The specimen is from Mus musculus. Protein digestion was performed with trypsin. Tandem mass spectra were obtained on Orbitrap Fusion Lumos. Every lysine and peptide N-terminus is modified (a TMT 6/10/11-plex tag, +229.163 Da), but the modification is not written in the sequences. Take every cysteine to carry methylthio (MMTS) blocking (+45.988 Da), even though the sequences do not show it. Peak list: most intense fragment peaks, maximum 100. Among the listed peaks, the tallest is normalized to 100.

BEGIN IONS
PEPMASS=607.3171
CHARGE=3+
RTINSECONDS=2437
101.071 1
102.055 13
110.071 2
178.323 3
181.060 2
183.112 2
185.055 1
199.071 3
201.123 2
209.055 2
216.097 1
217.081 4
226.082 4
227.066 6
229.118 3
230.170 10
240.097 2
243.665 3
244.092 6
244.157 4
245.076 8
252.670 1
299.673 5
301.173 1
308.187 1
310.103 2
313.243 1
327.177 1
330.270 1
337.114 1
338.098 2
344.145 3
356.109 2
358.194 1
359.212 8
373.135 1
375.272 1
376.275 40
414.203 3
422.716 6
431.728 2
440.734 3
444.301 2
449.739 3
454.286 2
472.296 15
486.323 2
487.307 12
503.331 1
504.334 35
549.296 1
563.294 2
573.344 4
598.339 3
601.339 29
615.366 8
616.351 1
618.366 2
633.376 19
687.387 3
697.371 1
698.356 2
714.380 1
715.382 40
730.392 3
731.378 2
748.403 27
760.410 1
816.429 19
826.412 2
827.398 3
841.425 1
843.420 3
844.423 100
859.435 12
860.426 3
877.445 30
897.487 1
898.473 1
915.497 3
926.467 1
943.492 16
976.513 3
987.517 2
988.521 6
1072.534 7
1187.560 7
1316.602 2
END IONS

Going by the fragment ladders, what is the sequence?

The precursor at m/z 607.3171, charge 3+, has a neutral mass of 1818.929 Da.

y-ion ladder, read starting at the C-terminus, from H2O plus a proton (19.018):
y1 376.275: +357.257 = K(+229.16)
y2 504.334: +128.059 = Q
y3 633.376: +129.042 = E
y4 748.403: +115.027 = maybe D
y5 877.445: +129.042 = E
y6 976.513: +99.068 = V
Taking the last y ion from MH+ leaves 843.42 = an unread stretch

b ions read from the N-terminal end; the starting point is a proton (1.007):
b1 359.212: +358.205 = E with the terminal +229.16
b2 472.296: +113.084 = L/I
b3 601.339: +129.043 = E
b4 715.382: +114.043 = N
b5 844.423: +129.041 = E
b6 943.492: +99.069 = V
b7 1072.534: +129.042 = E
b8 1187.560: +115.026 = maybe D
b9 1316.602: +129.042 = E
Delta (MH+ - H2O - last b): 485.32 = a gap that fits K(+229.16) + Q (order open)

Putting the steps together: ELENEVE[gap 115.026]EQK. This is not a full sequence. L = Leu or Ile.

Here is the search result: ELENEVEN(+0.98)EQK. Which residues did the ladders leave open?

N(+0.98) weighs 115.027, for the gap of 115.026.
Peptide mass: 1818.925 Da (calculated).

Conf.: confident, 99%
Fragment annotation: 101.071: immonium Q | 102.055: immonium E | 201.123: internal EV-CO | 216.097: internal EN-CO | 217.081: internal EN(+0.98)-CO | 226.082: internal EN-H2O | 227.066: internal EN(+0.98)-H2O | 229.118: internal EV | 230.170: cleaved tag | 244.092: internal EN | 244.157: y2-NH3++ | 245.076: internal EN(+0.98) | 252.670: y2++ | 308.187: y3-H2O++ | 344.145: internal VEN(+0.98) | 359.212: b1 | 373.135: internal ENE | 376.275: y1 | 444.301: a2 | 454.286: b2-H2O | 472.296: b2 | 486.323: y2-H2O | 487.307: y2-NH3 | 504.334: y2 | 573.344: a3 | 601.339: b3 | 615.366: y3-H2O | 616.351: y3-NH3 | 633.376: y3 | 687.387: a4 | 697.371: b4-H2O | 698.356: b4-NH3 | 715.382: b4 | 730.392: y4-H2O | 748.403: y4 | 816.429: a5 | 826.412: b5-H2O | 827.398: b5-NH3 | 844.423: b5 | 859.435: y5-H2O | 860.426: y5-NH3 | 877.445: y5 | 915.497: a6 | 926.467: b6-NH3 | 943.492: b6 | 976.513: y6 | 1072.534: b7 | 1187.560: b8 | 1316.602: b9